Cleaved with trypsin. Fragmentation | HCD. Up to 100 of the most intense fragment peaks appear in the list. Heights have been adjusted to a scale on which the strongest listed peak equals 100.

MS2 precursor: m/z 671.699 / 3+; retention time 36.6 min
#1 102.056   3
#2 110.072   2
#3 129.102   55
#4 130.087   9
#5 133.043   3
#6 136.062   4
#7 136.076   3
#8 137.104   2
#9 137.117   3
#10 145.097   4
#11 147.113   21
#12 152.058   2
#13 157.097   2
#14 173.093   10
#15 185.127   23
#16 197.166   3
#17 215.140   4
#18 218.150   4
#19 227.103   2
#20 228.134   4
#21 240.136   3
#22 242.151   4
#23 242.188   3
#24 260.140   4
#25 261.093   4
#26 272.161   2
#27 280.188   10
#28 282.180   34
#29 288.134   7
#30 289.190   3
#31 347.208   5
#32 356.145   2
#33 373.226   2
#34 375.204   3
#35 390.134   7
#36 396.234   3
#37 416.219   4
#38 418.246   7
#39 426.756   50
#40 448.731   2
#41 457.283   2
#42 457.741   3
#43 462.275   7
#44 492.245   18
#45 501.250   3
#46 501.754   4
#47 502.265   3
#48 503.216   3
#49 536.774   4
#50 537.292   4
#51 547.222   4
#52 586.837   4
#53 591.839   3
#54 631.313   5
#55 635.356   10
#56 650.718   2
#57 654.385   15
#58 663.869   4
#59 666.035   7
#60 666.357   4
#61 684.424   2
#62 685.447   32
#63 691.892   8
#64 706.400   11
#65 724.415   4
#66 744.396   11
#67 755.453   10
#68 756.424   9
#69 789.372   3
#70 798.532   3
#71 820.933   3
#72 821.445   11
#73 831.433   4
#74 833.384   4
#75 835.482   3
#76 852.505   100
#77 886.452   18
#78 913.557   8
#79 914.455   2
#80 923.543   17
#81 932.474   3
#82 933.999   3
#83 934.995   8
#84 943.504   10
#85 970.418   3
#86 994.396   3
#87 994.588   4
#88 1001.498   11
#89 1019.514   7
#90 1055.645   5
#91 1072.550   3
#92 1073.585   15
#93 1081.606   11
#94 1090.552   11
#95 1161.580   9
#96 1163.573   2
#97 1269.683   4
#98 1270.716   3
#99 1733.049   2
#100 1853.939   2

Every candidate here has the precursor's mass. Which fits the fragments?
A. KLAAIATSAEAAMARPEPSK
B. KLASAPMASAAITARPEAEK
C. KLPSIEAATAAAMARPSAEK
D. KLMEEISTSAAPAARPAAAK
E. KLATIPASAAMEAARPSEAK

D, peptide KLMEEISTSAAPAARPAAAK.

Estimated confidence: 99%
What each peak is: y(9) 852.505, y(1)-H2O 129.102, y(9)^2 426.756, y(1) 147.113, y(18)^2 886.452, y(10) 923.543, b(6) 744.396, b(10) 1090.552, y(12) 1081.606, b(9)-H2O 1001.498, y(14)^2 635.356, y(8) 755.453, y(16)^2 756.424, b(11) 1161.580, y(1)-NH3 130.087, y(15)^2 691.892, y(10)^2 462.275, MEE internal 390.134, y(9)-NH3^2 418.246, b(9) 1019.514, precursor-NH3^3 666.035, b(5) 631.313, y(11) 994.588, y(14) 1269.683, b(7) 831.433, b(7)^2 416.219, b(10)-H2O^2 536.774, y(2) 218.150, y(3)^2 145.097, ME internal 261.093, AAP internal 240.136, b(8) 932.474, b(9)-H2O^2 501.250, y(9)-NH3 835.482, b(19)^2 933.999, immonium E 102.056, LMEE internal 503.216, b(4) 502.265, y(13)^2 591.839, b(10)-H2O 1072.550, b(2) 242.188, y(17)^2 820.933, PAAR internal 396.234, b(8)-H2O^2 457.741, y(3) 289.190, y(3)-NH3 272.161, b(8)-H2O 914.455, b(3) 373.226, y(7) 684.424, y(5) 457.283